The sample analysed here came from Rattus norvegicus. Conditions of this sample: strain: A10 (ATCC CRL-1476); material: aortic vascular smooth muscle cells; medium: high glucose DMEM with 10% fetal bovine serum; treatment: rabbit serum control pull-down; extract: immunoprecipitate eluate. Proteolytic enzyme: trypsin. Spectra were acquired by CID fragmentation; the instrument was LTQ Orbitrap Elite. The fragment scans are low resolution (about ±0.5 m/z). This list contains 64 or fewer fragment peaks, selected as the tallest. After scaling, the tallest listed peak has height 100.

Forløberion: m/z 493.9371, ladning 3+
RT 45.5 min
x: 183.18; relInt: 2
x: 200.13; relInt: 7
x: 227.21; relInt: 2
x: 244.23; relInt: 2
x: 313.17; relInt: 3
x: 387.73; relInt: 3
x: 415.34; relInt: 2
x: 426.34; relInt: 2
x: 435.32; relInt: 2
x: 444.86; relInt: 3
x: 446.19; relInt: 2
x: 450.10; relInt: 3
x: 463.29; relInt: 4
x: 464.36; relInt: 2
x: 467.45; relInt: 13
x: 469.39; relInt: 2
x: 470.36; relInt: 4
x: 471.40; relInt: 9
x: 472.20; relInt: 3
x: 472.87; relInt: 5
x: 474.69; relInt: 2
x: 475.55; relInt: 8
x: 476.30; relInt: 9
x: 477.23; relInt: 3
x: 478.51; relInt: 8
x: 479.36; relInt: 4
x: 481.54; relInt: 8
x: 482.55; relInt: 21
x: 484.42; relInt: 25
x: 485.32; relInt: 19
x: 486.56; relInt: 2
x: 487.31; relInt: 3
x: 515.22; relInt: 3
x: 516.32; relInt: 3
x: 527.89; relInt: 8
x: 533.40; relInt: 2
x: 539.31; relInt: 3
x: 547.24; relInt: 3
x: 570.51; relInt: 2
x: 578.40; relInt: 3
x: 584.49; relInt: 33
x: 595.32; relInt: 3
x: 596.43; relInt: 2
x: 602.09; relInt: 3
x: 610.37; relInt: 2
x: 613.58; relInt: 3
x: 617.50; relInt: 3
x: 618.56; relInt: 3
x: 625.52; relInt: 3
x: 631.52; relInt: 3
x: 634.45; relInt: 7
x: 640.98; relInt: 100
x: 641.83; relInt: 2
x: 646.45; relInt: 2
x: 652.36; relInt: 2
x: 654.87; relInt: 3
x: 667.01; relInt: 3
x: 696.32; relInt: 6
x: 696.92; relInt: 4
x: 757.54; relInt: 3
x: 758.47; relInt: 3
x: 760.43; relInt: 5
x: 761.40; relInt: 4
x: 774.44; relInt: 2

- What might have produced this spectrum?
  * AQILIC(cam)GEITHPK: firm, 99%

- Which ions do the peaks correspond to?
  200.13 b2 | 244.23 y2 | 313.17 b3 | 426.34 b4 | 471.40 y8 2+ | 482.55 y4 | 539.31 b5 | 584.49 y10 2+ | 595.32 y5 | 640.98 y11 2+

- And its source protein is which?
  SPATS2-like protein (Spats2l, Q5U2T3), residues 346 to 358.

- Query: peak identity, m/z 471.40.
  m/z 471.40 = y8 2+; the last 8 residues (CGEITHPK), charge 2+.